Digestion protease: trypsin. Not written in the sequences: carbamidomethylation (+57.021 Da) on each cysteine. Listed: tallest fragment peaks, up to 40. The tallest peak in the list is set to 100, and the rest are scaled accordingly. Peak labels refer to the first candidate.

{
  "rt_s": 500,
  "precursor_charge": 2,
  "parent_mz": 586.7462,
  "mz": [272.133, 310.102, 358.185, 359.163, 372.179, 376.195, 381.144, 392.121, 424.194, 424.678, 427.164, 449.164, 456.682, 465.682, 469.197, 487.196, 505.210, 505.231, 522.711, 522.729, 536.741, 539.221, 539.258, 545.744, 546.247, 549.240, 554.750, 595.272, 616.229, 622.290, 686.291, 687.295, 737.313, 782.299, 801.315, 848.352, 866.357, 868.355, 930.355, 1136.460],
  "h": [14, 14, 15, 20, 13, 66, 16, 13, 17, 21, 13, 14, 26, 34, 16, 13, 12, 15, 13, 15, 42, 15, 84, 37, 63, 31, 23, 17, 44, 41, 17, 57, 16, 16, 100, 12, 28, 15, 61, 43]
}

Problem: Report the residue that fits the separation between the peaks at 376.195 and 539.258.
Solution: That is a gap of 163.063, so it matches tyrosine (Y) (residue mass 163.063).

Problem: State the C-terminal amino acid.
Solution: Arginine, i.e. R.

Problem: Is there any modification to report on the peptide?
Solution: Yes - oxidation on M5.

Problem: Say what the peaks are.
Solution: 801.315 [y6], 539.258 [y4], 376.195 [y3], 930.355 [y7], 616.229 [b5-18], 622.290 [y5-64], 465.682 [y7(2+)], 866.357 [y7-64], 456.682 [y7-18(2+)], 554.750 [parent-64(2+)], 359.163 [y3-17], 686.291 [y5], 469.197 [b4-18], 737.313 [y6-64], 358.185 [y3-18], 272.133 [y2-17], 487.196 [b4], 372.179 [b3]

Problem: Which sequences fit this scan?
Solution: ELEDM(ox)YSNR
How sure: very strong

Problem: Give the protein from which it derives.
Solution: Tricalbin-1 (TCB1, Q12466), residues 840 to 848.

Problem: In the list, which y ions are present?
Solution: y3, y4, y5, y6 and y7.

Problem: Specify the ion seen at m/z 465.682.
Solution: That peak, m/z 465.682, is y7(2+): the last 7 residues (EDMYSNR), charge 2+.

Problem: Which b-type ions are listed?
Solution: b3 and b4.